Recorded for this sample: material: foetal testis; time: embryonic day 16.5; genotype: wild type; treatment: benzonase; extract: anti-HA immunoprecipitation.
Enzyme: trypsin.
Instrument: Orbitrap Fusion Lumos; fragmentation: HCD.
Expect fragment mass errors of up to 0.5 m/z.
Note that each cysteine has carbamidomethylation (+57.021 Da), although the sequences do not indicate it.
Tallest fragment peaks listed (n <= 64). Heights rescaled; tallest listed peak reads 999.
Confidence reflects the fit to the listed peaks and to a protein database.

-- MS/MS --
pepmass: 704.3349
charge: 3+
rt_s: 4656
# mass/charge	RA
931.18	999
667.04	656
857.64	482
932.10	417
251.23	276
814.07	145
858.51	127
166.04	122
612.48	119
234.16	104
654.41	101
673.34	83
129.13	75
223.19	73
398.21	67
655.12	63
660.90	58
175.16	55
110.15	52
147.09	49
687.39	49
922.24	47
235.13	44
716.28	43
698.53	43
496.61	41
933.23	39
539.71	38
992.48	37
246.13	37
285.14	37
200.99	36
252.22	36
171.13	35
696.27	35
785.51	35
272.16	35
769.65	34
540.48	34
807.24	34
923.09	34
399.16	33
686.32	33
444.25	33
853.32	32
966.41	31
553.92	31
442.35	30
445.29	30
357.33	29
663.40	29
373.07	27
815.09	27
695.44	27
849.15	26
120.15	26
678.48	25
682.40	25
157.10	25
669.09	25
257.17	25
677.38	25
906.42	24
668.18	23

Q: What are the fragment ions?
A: 175.16 -> y1 +R, 678.48 -> y5, 654.41 -> y10(2+), 785.51 -> y12(2+) +FD, 814.07 -> y13(2+) +G, 857.64 -> y14(2+) +S, 931.18 -> y15(2+) +F, 667.04 -> y16(3+) +H, 251.23 -> b2 +IH, 398.21 -> b3 +F, 223.19 -> a2, 234.16 -> b4-18(2+) or b2-17, 110.15 -> H immonium, 120.15 -> F immonium

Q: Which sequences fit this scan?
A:
  IHFSGFDNDRDEQLVYR, 99%

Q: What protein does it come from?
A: Inactive serine protease 35 (Prss35, Q8C0F9), residues 303 to 319.

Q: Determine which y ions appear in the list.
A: y1, y5, y10, y12, y13, y14, y15 and y16.

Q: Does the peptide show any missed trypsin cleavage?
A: 1 left uncut: after R10.

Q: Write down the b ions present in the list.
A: b2 and b3.